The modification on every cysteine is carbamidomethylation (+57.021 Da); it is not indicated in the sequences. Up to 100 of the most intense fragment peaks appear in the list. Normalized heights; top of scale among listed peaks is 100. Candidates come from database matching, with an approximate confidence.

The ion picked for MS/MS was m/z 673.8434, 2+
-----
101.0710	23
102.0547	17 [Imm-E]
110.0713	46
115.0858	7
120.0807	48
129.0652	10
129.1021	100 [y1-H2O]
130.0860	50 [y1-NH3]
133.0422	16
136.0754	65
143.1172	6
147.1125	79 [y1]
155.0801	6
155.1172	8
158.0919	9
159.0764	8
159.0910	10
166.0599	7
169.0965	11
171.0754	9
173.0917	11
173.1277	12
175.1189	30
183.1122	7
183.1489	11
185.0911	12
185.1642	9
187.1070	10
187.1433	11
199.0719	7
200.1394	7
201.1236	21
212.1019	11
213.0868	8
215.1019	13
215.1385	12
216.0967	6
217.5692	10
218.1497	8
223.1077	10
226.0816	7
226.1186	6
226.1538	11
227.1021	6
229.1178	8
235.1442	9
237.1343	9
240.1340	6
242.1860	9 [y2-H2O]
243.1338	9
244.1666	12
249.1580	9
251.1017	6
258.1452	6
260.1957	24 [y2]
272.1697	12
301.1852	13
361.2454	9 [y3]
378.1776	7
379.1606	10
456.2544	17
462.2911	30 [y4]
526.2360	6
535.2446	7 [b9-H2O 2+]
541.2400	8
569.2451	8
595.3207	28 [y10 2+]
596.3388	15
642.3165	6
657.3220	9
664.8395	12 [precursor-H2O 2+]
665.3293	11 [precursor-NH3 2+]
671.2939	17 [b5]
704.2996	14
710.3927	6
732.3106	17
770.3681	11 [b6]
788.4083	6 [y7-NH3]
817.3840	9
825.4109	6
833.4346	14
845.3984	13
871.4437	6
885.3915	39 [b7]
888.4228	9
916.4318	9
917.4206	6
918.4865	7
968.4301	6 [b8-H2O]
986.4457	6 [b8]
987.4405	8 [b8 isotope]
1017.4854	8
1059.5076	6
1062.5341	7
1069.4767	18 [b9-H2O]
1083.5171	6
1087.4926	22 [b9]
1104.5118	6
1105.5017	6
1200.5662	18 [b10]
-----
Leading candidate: [Acetyl]-DRDLEVDTTLK, low
Observed mass: 1345.672 Da

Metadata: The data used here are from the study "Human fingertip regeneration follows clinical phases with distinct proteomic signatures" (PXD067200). The sample was taken from Homo sapiens. Wound fluid proteins separated by gel; gel regions excised, reduced, alkylated, in-gel trypsin digested; retention time peptide standards spiked; nano-LC with trap column, 90 min gradient; Q Exactive HF data-dependent acquisition, label-free. Proteolytic enzyme: trypsin. Run on Q Exactive HF.